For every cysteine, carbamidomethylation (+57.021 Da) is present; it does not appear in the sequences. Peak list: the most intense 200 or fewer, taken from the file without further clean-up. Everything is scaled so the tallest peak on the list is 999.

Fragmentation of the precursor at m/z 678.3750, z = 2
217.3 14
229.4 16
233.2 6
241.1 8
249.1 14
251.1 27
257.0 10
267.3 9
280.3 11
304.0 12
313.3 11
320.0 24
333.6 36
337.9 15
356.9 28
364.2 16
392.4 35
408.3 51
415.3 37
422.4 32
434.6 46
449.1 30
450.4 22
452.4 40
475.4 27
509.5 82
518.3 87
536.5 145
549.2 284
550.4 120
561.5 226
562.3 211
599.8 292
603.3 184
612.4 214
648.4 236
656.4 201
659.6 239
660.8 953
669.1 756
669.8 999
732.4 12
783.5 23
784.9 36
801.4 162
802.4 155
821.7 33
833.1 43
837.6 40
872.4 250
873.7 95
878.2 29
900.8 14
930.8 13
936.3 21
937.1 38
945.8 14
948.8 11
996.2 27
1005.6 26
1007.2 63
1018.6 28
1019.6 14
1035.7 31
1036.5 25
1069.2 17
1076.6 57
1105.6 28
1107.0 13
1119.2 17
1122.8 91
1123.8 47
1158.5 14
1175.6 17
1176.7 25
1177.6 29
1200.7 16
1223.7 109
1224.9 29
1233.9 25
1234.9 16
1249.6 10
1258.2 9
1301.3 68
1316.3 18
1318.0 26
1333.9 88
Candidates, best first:
  K[+4.0251]TSYAQHQQVR[+6.0201], very high, 99%
PTMs: a SILAC label on K1 and a heavy SILAC label on R11; Calculated mass: 1354.7351 Da; Error: +0.3 ppm; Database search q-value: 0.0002; Source protein: Small ribosomal subunit protein eS1 (RPS3A, P61247); Location: 152-162; Species: Homo sapiens; Order taken from the database: Q6-H7, V10-R11
Explained peaks: 669.8 -> prec-18(2+), 872.4 -> y7, 612.4 -> y10(2+), 656.4 -> y5-17, 801.4 -> y6, 536.5 -> y4, 1223.7 -> y10, 1122.8 -> y9, 518.3 -> y4-18 or y8(2+), 1076.6 -> b9, 408.3 -> y3, 1123.8 -> y9 isotope, 1035.7 -> y8, 1224.9 -> y10 isotope, 1105.6 -> y9-17, 1018.6 -> y8-17, 783.5 -> y6-18, 1019.6 -> y8-17 isotope

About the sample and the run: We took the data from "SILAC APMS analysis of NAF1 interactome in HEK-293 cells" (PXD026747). Source species: Homo sapiens. Affinity purification of GFP-tagged H/ACA RNP proteins (NAF1, NHP2, GAR1) from inducible HEK293 cells with SILAC labelling against control cells without the tagged protein. The aim is to map the interactome and the assembly intermediates of box H/ACA RNPs. Sample conditions: strain: Flp-In T-REx 293; material: cells; time: 3 h induction. The sample was digested using trypsin. Instrument used: LTQ Orbitrap Elite. MS2 resolution: low (0.5 m/z tolerance).